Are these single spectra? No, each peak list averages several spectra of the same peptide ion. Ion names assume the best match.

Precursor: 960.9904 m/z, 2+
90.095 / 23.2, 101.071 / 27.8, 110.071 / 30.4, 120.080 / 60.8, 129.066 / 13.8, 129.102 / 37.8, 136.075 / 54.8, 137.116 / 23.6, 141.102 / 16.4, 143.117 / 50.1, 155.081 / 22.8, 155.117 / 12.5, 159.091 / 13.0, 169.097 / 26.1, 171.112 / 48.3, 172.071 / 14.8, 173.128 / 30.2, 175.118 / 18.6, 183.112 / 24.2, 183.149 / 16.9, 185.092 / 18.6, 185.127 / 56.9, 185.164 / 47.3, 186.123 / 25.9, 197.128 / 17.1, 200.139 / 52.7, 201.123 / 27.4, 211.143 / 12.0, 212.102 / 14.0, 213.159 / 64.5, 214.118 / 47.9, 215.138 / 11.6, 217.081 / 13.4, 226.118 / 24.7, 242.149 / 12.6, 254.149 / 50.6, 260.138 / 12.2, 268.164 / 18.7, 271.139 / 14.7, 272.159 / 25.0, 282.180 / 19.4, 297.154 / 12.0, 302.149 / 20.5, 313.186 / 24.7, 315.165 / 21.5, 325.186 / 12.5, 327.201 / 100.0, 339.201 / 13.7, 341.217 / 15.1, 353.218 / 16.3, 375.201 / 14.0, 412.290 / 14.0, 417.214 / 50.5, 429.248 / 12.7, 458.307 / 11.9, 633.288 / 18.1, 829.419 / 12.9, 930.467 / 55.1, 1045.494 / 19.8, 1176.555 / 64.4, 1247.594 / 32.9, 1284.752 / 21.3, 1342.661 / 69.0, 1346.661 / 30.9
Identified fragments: 120.080 imm. F; 185.164 a2; 213.159 b2; 327.201 b3
Shortlist:
1. VLNIF(+0.98)PSIDTGVC(+57.02)AASVR(+0.98): very low, 30%
2. VLN(+0.98)IF(+0.98)PSIDTGVC(+57.02)AASVR: very low, 30%
3. none of these: low, 40%

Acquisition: The sample was prepared from Escherichia coli. Fragmented using HCD.